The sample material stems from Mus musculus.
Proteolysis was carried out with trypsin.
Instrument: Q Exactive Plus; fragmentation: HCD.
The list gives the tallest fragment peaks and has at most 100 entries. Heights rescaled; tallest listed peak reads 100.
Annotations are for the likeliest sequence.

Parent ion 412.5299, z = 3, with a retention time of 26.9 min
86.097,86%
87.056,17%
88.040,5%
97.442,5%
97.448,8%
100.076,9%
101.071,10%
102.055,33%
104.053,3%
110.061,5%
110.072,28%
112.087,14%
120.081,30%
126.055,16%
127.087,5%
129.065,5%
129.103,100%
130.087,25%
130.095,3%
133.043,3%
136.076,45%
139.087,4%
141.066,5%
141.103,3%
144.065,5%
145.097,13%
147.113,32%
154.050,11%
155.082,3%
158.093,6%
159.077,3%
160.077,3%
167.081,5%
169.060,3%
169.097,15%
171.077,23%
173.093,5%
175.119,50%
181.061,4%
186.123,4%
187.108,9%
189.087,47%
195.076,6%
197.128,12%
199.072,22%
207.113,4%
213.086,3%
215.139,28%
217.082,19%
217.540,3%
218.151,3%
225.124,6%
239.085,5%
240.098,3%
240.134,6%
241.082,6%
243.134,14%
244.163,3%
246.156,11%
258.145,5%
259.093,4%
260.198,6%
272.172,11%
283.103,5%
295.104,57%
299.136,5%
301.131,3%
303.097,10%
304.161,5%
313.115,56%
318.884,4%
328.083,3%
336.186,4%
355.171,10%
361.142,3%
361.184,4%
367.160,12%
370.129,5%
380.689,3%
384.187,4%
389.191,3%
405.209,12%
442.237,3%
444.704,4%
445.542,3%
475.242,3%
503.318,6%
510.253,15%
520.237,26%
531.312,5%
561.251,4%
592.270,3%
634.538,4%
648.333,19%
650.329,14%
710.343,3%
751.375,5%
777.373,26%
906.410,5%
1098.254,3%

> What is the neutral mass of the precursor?
Evaluating 3 × (m/z − 1.00728) gives 1234.568 Da.

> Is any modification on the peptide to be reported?
The answer is no.

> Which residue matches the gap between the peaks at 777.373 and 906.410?
The two peaks differ by 129.037; this matches glutamate (E), residue mass 129.043.

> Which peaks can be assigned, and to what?
86.097 imm. L/I, 88.040 imm. D, 102.055 imm. E, 112.087 imm. R-NH3, 158.093 y1-NH3, 175.119 y1, 189.087 a2, 199.072 b2-H2O, 217.082 b2, 304.161 y2, 389.191 y6²⁺, 405.209 y3, 444.704 y7-H2O²⁺, 510.253 y8²⁺, 520.237 y4, 648.333 y5, 777.373 y6, 906.410 y7

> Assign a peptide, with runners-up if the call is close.
SELEEKDTER [very strong]

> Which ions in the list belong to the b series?
b2.

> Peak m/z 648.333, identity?
At m/z 648.333: y5, corresponding to the last 5 residues (KDTER), charge 1+.

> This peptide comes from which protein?
Cytospin-A (Specc1l, Q2KN98), residues 675 to 684.

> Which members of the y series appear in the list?
y1, y2, y3, y4, y5, y6, y7 and y8.